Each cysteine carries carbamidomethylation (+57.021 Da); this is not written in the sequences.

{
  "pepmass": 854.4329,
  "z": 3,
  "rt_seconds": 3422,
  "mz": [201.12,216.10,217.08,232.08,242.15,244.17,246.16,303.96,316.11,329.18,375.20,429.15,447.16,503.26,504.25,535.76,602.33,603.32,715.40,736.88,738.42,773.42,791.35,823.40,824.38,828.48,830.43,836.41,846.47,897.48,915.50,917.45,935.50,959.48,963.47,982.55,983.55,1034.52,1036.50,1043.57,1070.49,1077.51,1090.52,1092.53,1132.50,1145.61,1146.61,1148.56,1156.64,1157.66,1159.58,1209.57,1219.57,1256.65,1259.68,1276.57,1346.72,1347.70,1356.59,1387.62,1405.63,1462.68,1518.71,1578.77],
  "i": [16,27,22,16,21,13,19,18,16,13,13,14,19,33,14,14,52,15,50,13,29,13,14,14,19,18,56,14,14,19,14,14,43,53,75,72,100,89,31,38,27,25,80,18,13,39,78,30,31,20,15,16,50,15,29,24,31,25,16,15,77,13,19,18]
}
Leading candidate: KKLETDISQIQ(+0.98)GEMEDIVQEAR, probability 75%; KKLETDISQIQGEMEDIVQEAR isolated at M+1, probability 25%
The 1 Da shift has two readings: isotope or deamidation.
Precursor neutral mass: 2560.277 Da
Ions assigned for the first candidate:
m/z 246.16: y2 +AR
m/z 375.20: y3 +E
m/z 503.26: y4 +Q
m/z 602.33: y5 +V
m/z 830.43: y7 +DI
m/z 959.48: y8 +E
m/z 1090.52: y9 +M
m/z 1219.57: y10 +E
m/z 1276.57: y11 +G
m/z 1405.63: y12 +Q(+0.98)
m/z 1518.71: y13 +I
m/z 715.40: b6
m/z 828.48: b7 +I
m/z 915.50: b8 +S
m/z 1043.57: b9 +Q
m/z 1156.64: b10 +I
m/z 1387.62: y12-H2O
m/z 316.11: int Q(+0.98)GE
m/z 329.18: int ISQ

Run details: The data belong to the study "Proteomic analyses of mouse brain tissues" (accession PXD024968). Species of origin: Mus musculus. Digestion enzyme: trypsin. Acquisition details: instrument Q Exactive HF, fragmentation HCD.